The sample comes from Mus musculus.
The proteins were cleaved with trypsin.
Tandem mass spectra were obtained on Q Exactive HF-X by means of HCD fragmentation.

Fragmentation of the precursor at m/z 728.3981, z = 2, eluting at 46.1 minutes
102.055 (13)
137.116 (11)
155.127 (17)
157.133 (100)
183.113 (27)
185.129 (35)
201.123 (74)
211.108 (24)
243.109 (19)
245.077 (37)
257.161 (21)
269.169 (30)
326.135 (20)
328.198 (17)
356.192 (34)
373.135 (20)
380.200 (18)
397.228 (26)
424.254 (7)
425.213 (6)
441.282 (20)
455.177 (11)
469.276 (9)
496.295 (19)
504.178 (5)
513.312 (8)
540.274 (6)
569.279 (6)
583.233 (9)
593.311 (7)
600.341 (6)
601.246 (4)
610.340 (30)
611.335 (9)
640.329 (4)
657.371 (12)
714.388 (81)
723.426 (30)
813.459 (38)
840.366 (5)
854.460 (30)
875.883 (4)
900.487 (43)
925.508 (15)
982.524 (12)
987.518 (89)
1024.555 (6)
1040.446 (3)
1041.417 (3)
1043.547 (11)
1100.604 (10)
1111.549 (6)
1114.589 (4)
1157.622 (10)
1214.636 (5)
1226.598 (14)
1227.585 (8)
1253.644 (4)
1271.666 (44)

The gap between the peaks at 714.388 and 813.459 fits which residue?
The distance between the peaks is 99.071, which fits the residue mass of valine (V), 99.068.

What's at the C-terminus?
K, lysine.

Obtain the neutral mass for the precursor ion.
Using (m/z − 1.00728) × 2, the mass is 1454.782 Da.

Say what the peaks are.
- 137.116: y_1-H2O
- 155.127: y_1
- 157.133: a_2
- 183.113: int. LS-H2O
- 185.129: b_2
- 201.123: int. LS
- 328.198: a_5
- 356.192: b_5
- 441.282: a_6
- 469.276: b_6
- 600.341: y_6
- 657.371: y_7
- 714.388: y_8
- 813.459: y_9
- 900.487: y_10
- 987.518: y_11
- 1100.604: y_12
- 1157.622: y_13
- 1214.636: y_14
- 1253.644: y_15-H2O
- 1271.666: y_15

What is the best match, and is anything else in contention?
AIGGGLSSVGGGSSTIK(+8.01)
ID confidence: very strong
Other possibilities: n/a

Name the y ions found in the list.
y1, y6, y7, y8, y9, y10, y11, y12, y13, y14 and y15.

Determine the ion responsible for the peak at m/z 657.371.
The peak at m/z 657.371 is y_7: the last 7 residues (GGSSTIK), charge 1+.